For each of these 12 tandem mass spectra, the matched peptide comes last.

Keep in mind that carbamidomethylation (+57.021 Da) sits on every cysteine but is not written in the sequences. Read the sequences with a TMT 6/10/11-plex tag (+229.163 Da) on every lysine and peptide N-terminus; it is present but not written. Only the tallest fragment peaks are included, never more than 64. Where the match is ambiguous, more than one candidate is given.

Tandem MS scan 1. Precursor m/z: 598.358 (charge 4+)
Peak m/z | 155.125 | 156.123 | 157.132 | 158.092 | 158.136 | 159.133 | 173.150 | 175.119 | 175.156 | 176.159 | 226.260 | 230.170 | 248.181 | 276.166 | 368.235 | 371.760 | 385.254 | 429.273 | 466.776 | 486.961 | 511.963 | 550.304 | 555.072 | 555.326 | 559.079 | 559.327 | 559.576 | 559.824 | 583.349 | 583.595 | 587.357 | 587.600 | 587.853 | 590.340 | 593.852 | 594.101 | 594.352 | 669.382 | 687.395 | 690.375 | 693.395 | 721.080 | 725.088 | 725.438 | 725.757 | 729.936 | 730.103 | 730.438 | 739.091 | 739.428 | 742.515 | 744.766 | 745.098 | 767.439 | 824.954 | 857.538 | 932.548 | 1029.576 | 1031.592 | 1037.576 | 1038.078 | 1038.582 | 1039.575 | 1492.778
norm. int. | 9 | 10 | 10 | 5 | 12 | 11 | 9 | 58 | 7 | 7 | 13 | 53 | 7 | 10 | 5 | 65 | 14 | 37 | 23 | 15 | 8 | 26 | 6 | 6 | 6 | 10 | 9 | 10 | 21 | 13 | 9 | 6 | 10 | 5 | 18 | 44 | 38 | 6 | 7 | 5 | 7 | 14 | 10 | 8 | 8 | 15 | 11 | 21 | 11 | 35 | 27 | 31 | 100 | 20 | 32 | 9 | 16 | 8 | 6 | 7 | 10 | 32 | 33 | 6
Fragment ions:
- y1-NH3+, 158.092
- y1+, 175.119
- tag ion, 230.170
- y4++, 371.760
- y3+, 385.254
- y5++, 429.273
- b4++, 466.776
- y8+++, 486.961
- b7+++, 511.963
- b8+++, 550.304
- parent-H2O++++, 593.852
- parent-NH3++++, 594.101
- parent-NH3++++ iso1, 594.352
- b9+++, 669.382
- y11+++, 687.395
- y8++, 729.936
- y8++ iso1, 730.438
- b11+++, 739.428
- y4+, 742.515
- b7++, 767.439
- b8++, 824.954
- y5+, 857.538
- b4+, 932.548
Putative IDs: {"TKEDEKDDKPIR": 0.99}

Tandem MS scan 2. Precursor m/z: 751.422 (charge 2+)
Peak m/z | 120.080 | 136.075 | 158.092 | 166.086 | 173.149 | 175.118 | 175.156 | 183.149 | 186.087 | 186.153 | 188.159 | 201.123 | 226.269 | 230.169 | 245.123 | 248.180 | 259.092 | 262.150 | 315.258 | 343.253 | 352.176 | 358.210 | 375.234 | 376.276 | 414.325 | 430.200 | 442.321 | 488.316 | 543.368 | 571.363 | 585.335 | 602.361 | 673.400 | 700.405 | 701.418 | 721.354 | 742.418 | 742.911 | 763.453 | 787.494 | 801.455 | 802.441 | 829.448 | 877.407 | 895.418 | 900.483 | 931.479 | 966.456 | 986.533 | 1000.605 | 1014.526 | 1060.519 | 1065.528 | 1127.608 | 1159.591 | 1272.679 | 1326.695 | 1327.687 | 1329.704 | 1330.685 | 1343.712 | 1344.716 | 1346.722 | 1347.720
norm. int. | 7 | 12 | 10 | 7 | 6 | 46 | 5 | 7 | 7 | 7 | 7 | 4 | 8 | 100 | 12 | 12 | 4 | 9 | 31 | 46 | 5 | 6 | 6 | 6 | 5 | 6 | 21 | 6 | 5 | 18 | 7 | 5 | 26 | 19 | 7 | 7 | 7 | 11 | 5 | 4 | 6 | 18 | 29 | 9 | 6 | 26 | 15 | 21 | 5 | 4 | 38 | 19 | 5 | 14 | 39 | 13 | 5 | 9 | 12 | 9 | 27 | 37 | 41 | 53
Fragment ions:
- y1-NH3+, 158.092
- y1+, 175.118
- int(AN), 186.087
- int(LS), 201.123
- tag ion, 230.169
- y2-NH3+, 245.123
- int(EE), 259.092
- y2+, 262.150
- a1+, 315.258
- b1+, 343.253
- y3-NH3+, 358.210
- y3+, 375.234
- a2+, 414.325
- b2+, 442.321
- y4+, 488.316
- a3+, 543.368
- b3+, 571.363
- y5-NH3+, 585.335
- y5+, 602.361
- y6+, 673.400
- b4+, 700.405
- parent-H2O++, 742.418
- parent-NH3++, 742.911
- a5+, 801.455
- y7+, 802.441
- b5+, 829.448
- b6+, 900.483
- y8+, 931.479
- a7+, 986.533
- b7+, 1014.526
- y9+, 1060.519
- b8+, 1127.608
- y10+, 1159.591
Putative IDs: {"LVEEEANLLSR": 0.99}

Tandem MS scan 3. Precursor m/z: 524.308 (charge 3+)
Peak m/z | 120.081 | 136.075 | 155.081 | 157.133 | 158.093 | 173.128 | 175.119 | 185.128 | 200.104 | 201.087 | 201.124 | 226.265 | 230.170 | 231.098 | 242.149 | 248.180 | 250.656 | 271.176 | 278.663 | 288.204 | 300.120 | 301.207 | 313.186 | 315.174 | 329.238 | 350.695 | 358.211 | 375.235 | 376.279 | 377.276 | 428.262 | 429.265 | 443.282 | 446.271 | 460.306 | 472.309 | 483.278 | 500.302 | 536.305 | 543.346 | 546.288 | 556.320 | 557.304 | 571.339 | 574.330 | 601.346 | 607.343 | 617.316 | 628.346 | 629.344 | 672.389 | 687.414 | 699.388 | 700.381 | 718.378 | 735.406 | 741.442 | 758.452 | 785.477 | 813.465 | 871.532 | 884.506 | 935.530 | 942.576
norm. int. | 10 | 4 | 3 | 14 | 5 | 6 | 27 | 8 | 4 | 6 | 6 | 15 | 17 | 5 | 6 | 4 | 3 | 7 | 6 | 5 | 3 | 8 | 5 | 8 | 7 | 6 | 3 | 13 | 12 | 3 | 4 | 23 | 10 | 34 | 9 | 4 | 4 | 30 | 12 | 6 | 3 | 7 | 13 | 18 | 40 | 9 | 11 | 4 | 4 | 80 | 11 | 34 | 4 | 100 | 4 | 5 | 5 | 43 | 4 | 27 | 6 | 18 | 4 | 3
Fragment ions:
- int(AL-CO), 157.133
- y1-NH3+, 158.093
- int(SL-CO), 173.128
- y1+, 175.119
- int(AL), 185.128
- int(QA), 200.104
- int(AE), 201.087
- int(SL), 201.124
- tag ion, 230.170
- int(LQ), 242.149
- y2-NH3+, 271.176
- y5-H2O++, 278.663
- y2+, 288.204
- b1+, 301.207
- int(ALQ), 313.186
- y3-NH3+, 358.211
- y3+, 375.235
- y4-H2O+, 428.262
- b2+, 429.265
- y4+, 446.271
- a3+, 472.309
- b3-NH3+, 483.278
- b3+, 500.302
- y10++, 536.305
- y5-H2O+, 556.320
- y5-NH3+, 557.304
- y5+, 574.330
- a4+, 601.346
- b4+, 629.344
- a5+, 672.389
- y6+, 687.414
- b5+, 700.381
- y7+, 758.452
- b6+, 813.465
- y8+, 871.532
- b7+, 884.506
- y9+, 942.576
Putative IDs: {"AQAEALALQASLR": 0.99}

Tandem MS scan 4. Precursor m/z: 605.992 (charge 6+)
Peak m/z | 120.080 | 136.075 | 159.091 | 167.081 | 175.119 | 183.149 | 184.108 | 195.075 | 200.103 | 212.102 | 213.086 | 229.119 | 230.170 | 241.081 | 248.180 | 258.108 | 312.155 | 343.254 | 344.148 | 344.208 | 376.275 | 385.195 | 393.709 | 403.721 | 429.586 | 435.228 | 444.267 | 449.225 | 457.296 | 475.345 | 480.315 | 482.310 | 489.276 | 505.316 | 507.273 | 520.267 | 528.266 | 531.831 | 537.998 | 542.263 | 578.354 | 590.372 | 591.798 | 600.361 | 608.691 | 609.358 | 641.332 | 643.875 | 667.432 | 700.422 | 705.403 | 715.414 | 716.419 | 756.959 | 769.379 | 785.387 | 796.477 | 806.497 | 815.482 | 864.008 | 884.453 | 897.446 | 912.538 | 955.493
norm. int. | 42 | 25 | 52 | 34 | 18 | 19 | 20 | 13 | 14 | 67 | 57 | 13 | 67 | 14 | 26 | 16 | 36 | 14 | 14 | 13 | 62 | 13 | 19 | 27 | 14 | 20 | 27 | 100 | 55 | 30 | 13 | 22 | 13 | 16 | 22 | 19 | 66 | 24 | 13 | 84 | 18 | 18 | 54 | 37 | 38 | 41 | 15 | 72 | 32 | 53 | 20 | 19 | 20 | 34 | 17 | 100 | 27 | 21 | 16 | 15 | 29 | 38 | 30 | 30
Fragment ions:
- immonium W, 159.091
- int(PN-CO), 184.108
- int(PN), 212.102
- int(PD), 213.086
- int(VE), 229.119
- tag ion, 230.170
- int(PDV), 312.155
- b1+, 343.254
- y1+, 376.275
- b4++, 385.195
- y7+++, 429.586
- b5++, 449.225
- y2+, 475.345
- b2+, 480.315
- y5++, 531.831
- y10+++, 537.998
- b6++, 542.263
- y3+, 590.372
- b7++, 591.798
- y6++, 600.361
- y12+++, 608.691
- b3+, 609.358
- b8++, 641.332
- y7++, 643.875
- y8++, 700.422
- y4+, 705.403
- y9++, 756.959
- b4+, 769.379
- y10++, 806.497
- y11++, 864.008
- b5+, 897.446
- y12++, 912.538
Putative IDs: {"IHECQWVVEDAPNPDVLLSHKDDVK": 0.99}

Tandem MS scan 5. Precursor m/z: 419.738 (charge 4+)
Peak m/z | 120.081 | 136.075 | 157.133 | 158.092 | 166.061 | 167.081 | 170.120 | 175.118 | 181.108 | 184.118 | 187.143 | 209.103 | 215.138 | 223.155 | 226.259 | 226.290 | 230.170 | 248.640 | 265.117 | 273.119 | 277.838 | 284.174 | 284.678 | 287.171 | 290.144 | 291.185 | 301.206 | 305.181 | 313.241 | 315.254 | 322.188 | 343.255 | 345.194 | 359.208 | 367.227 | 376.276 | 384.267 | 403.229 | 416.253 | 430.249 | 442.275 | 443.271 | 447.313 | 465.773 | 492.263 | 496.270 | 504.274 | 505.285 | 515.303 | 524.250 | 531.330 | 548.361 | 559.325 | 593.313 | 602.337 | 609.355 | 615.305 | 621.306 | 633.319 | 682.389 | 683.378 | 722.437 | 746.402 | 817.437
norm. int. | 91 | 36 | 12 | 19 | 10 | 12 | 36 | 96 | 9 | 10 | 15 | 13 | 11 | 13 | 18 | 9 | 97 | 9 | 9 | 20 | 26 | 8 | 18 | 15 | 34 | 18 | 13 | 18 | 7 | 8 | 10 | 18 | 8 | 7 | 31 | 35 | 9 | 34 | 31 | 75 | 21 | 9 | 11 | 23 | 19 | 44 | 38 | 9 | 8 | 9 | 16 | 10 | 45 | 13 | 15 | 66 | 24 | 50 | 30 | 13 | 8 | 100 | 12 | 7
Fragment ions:
- y1-NH3+, 158.092
- y1+, 175.118
- int(HA-CO), 181.108
- b1++, 184.118
- int(TL-CO), 187.143
- int(HA), 209.103
- int(TL), 215.138
- tag ion, 230.170
- b2++, 248.640
- y2-NH3+, 273.119
- b5+++, 287.171
- y2+, 290.144
- b3++, 305.181
- int(LHA), 322.188
- b1+, 367.227
- y3+, 403.229
- b5++, 430.249
- b6++, 465.773
- b2+, 496.270
- y4+, 504.274
- b3+, 609.355
- y5-H2O+, 615.305
- y5+, 633.319
- b4+, 722.437
- y6+, 746.402
- y7+, 817.437
Putative IDs: {"HEILHALETLDR": 0.99}

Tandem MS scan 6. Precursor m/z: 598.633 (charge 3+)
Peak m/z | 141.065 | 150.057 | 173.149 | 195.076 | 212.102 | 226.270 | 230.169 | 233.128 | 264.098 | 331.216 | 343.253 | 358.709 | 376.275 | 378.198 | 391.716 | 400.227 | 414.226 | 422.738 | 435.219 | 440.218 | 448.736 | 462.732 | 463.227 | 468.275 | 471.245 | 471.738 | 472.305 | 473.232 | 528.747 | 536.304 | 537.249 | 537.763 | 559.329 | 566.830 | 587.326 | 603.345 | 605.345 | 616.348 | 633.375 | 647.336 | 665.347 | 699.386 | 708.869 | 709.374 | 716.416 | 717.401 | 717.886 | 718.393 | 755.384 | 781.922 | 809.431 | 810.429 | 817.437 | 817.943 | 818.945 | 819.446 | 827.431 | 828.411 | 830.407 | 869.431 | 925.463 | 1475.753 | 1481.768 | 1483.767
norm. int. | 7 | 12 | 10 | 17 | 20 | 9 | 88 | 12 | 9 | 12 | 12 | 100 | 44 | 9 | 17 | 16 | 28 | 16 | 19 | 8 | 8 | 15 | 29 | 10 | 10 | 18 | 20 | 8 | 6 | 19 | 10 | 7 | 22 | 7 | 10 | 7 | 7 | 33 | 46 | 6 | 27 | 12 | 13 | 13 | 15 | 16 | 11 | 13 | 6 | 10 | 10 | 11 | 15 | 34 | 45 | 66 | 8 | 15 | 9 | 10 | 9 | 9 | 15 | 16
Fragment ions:
- tag ion, 230.169
- b1+, 331.216
- y1+, 376.275
- b5++, 378.198
- b6++, 435.219
- b2+, 468.275
- y2+, 536.304
- y3-H2O+, 647.336
- y3+, 665.347
- b5+, 755.384
- y4+, 828.411
- b6+, 869.431
- y5+, 925.463
Putative IDs: {"THTGENPYECK": 0.99}

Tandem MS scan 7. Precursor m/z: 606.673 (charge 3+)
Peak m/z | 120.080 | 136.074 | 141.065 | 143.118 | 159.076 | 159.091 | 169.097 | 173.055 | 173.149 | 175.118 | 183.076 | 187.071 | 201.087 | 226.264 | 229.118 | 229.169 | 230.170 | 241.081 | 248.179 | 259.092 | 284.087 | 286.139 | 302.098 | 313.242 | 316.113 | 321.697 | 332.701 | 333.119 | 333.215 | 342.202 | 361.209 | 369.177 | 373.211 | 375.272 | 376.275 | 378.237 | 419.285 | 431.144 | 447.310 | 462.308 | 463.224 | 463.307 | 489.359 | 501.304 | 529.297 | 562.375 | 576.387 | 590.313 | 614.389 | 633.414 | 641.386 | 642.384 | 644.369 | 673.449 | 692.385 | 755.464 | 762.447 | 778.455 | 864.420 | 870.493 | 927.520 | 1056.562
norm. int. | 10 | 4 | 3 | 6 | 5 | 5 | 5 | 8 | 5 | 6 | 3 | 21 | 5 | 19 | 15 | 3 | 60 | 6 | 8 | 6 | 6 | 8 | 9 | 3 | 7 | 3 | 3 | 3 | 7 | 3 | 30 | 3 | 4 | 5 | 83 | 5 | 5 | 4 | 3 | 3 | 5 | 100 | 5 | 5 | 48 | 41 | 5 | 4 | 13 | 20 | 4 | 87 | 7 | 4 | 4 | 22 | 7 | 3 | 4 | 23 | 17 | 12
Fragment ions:
- int(GE-CO), 159.076
- int(PA), 169.097
- int(DG), 173.055
- int(EA-H2O), 183.076
- int(GE), 187.071
- int(EA), 201.087
- int(LD), 229.118
- tag ion, 230.170
- int(EE-H2O), 241.081
- int(EE), 259.092
- int(DGE-H2O), 284.087
- int(LDG), 286.139
- int(DGE), 302.098
- int(GEE), 316.113
- a1+, 333.215
- int(ILD), 342.202
- b1+, 361.209
- y1+, 376.275
- y2+, 463.307
- a3+, 501.304
- b3+, 529.297
- y3+, 562.375
- a4+, 614.389
- y4+, 633.414
- b4+, 642.384
- b5+, 755.464
- y5+, 762.447
- b6+, 870.493
- b7+, 927.520
- b8+, 1056.562
Putative IDs: {"MPAILDGEEAVSK": 0.99}

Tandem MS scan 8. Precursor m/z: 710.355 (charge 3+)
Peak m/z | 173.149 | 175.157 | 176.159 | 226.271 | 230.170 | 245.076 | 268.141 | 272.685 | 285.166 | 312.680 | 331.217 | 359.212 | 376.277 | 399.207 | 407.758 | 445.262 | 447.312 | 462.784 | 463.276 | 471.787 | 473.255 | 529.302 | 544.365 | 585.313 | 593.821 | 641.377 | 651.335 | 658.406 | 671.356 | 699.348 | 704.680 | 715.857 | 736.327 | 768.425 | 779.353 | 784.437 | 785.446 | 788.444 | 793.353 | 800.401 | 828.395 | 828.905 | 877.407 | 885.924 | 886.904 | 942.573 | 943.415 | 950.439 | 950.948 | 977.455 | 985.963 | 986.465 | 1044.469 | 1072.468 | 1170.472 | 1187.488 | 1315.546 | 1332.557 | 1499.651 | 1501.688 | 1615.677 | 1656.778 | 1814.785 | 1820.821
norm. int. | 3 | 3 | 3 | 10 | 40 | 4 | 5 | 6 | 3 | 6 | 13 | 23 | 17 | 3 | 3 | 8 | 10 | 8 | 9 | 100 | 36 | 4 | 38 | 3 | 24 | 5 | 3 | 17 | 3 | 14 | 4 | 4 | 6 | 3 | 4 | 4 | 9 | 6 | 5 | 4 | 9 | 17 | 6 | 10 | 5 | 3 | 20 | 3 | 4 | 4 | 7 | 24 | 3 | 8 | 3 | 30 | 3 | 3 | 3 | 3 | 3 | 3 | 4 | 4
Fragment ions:
- tag ion, 230.170
- int(ED), 245.076
- y3++, 272.685
- int(QR), 285.166
- a1+, 331.217
- b1+, 359.212
- y1+, 376.277
- int(QRN), 399.207
- y5++, 407.758
- a2+, 445.262
- y2+, 447.312
- y6-NH3++, 463.276
- y6++, 471.787
- b2+, 473.255
- y7++, 529.302
- y3+, 544.365
- y8-NH3++, 585.313
- y8++, 593.821
- y4-NH3+, 641.377
- y9++, 651.335
- y4+, 658.406
- a4+, 671.356
- b4+, 699.348
- parent-NH3+++, 704.680
- y10++, 715.857
- b10++, 736.327
- b11++, 793.353
- a5+, 800.401
- b5+, 828.395
- y12++, 828.905
- y13++, 885.924
- y6+, 942.573
- b6+, 943.415
- a7+, 1044.469
- b7+, 1072.468
- b8-NH3+, 1170.472
- b8+, 1187.488
- b9+, 1315.546
Putative IDs: {"ENPEEDEDQRNPAK": 0.99}

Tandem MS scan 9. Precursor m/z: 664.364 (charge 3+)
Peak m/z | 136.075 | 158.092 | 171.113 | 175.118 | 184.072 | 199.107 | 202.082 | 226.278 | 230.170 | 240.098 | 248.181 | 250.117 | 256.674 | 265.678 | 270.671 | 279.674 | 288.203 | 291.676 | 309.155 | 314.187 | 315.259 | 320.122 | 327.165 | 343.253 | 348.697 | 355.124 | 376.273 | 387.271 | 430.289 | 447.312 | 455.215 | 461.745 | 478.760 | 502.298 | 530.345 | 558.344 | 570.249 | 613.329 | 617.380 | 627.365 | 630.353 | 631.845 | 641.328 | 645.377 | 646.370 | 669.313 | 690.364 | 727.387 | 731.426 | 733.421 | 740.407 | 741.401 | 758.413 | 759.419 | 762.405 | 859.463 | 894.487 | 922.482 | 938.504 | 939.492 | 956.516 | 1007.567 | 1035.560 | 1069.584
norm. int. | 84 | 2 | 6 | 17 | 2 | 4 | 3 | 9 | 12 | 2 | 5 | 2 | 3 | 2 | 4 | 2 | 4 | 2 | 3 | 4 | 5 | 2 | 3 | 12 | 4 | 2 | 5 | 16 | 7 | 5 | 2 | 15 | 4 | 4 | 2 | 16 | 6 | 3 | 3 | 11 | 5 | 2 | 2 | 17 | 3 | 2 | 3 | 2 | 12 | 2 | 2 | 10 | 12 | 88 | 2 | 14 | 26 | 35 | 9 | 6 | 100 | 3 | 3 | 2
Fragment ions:
- immonium Y, 136.075
- y1-NH3+, 158.092
- int(PT-CO), 171.113
- y1+, 175.118
- int(SN-H2O), 184.072
- int(PT), 199.107
- int(SN), 202.082
- tag ion, 230.170
- y2+, 288.203
- int(PTQ-H2O), 309.155
- a1+, 315.259
- int(PTQ), 327.165
- b1+, 343.253
- y3+, 387.271
- b2+, 430.289
- y8++, 478.760
- y4+, 502.298
- a3+, 530.345
- b3+, 558.344
- int(PTQQD), 570.249
- y5-NH3+, 613.329
- a4+, 617.380
- b4-H2O+, 627.365
- y5+, 630.353
- b4+, 645.377
- a5+, 731.426
- y6-H2O+, 740.407
- b5-H2O+, 741.401
- y6+, 758.413
- b5+, 759.419
- y7+, 859.463
- a6+, 894.487
- b6+, 922.482
- y8-H2O+, 938.504
- y8-NH3+, 939.492
- y8+, 956.516
- a7+, 1007.567
- b7+, 1035.560
Putative IDs: {"ISQSNYIPTQQDVLR": 0.99}

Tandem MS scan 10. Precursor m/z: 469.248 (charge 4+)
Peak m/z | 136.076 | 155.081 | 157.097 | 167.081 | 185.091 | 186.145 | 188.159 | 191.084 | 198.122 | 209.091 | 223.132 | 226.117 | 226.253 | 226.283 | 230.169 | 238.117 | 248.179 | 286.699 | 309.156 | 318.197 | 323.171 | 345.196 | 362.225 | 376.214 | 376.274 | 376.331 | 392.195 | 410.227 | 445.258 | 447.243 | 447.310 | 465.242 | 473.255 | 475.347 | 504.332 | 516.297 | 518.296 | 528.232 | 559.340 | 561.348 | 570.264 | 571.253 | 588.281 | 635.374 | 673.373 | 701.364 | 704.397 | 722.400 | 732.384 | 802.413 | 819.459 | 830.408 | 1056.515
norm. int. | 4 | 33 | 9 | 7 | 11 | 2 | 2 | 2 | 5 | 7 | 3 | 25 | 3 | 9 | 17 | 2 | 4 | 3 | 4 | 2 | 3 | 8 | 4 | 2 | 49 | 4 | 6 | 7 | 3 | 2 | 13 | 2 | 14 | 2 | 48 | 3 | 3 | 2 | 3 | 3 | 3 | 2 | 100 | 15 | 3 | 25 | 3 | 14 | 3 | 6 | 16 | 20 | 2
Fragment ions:
- int(PG), 155.081
- int(PS-CO), 157.097
- int(PS-H2O), 167.081
- int(PS), 185.091
- int(PGA), 226.117
- tag ion, 230.169
- int(PGAP), 323.171
- b1+, 345.196
- y1+, 376.274
- a2+, 445.258
- y2+, 447.310
- b2+, 473.255
- y3+, 504.332
- b3-NH3+, 571.253
- b3+, 588.281
- y4+, 635.374
- a4+, 673.373
- b4+, 701.364
- y5-H2O+, 704.397
- y5+, 722.400
- a5+, 802.413
- y6+, 819.459
- b5+, 830.408
Putative IDs: {"DQDLEPGAPSMGAK": 0.99}

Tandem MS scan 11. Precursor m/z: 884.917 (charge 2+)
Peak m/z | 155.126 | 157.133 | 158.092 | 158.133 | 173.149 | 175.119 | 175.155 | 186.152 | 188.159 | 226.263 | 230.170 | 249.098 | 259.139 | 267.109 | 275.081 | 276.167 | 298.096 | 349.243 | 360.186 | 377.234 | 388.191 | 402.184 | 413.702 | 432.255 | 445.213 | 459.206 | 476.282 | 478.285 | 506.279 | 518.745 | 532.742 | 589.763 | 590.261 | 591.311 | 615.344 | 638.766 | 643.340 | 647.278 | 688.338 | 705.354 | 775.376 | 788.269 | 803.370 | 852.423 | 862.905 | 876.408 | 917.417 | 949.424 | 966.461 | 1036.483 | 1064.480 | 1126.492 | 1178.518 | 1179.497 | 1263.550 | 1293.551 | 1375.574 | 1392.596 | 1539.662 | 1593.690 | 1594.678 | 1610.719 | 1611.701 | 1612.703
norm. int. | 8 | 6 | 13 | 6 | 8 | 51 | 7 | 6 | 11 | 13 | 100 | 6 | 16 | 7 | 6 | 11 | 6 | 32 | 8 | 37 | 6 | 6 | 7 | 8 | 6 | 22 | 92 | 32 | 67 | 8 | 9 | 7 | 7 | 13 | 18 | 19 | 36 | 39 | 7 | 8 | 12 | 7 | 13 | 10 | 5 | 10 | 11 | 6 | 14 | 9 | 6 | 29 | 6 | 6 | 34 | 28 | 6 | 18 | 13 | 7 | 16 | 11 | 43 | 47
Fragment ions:
- y1-NH3+, 158.092
- y1+, 175.119
- tag ion, 230.170
- int(EH-H2O), 249.098
- y2-NH3+, 259.139
- int(EH), 267.109
- int(CN), 275.081
- y2+, 276.167
- int(HC), 298.096
- a1+, 349.243
- y3-NH3+, 360.186
- b1+, 377.234
- y4+, 476.282
- a2+, 478.285
- b2+, 506.279
- b6++, 532.742
- b7++, 589.763
- b7++ iso1, 590.261
- y5+, 591.311
- a3+, 615.344
- b8-NH3++, 638.766
- b3+, 643.340
- b8++, 647.278
- y6+, 705.354
- a4+, 775.376
- b4+, 803.370
- y7+, 852.423
- parent-NH3++, 876.408
- b5+, 917.417
- y8-NH3+, 949.424
- y8+, 966.461
- a6+, 1036.483
- b6+, 1064.480
- y9+, 1126.492
- b7+, 1178.518
- y10+, 1263.550
- b8+, 1293.551
- b9-NH3+, 1375.574
Putative IDs: {"FEHCNFNDVTTR": 0.99}

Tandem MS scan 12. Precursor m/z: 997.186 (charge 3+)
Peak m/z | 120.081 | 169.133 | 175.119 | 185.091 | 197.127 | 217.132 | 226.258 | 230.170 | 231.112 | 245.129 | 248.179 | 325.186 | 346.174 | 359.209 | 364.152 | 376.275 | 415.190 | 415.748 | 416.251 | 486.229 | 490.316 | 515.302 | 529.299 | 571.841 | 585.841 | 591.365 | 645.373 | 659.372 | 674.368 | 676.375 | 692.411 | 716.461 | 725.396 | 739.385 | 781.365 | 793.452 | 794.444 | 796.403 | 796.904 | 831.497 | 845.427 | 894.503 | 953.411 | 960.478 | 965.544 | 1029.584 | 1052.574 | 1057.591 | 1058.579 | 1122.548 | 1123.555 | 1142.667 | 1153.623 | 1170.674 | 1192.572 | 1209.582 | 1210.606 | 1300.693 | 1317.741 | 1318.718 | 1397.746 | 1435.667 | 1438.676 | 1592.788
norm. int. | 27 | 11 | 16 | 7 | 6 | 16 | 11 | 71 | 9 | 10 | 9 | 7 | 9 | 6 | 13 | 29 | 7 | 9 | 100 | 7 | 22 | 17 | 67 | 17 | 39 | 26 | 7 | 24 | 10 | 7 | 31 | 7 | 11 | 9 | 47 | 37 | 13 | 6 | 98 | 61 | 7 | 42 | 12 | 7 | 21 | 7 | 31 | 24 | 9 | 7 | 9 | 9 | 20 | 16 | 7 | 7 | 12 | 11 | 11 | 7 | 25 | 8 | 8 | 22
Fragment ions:
- immonium F, 120.081
- int(PF-CO), 217.132
- tag ion, 230.170
- int(PF), 245.129
- int(PFT), 346.174
- b1+, 359.209
- y1+, 376.275
- b3++, 416.251
- y2+, 490.316
- b5++, 529.299
- b6++, 585.841
- y3+, 591.365
- b7++, 659.372
- y4+, 692.411
- b2+, 716.461
- b8++, 739.385
- y5+, 793.452
- b9++, 796.904
- b3+, 831.497
- b10++, 845.427
- y6+, 894.503
- b12-H2O++, 960.478
- y7+, 965.544
- y8+, 1052.574
- b5+, 1057.591
- y9+, 1153.623
- b6+, 1170.674
- y10+, 1300.693
- b7+, 1317.741
- y11+, 1397.746
- b9+, 1592.788
Putative IDs: {"EKDPEIFCDPFTSATTTTNK": 0.99}

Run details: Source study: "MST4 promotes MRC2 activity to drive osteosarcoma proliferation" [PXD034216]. Organism(s): Homo sapiens. The proteins were cleaved with trypsin. Acquired on Orbitrap Fusion with HCD.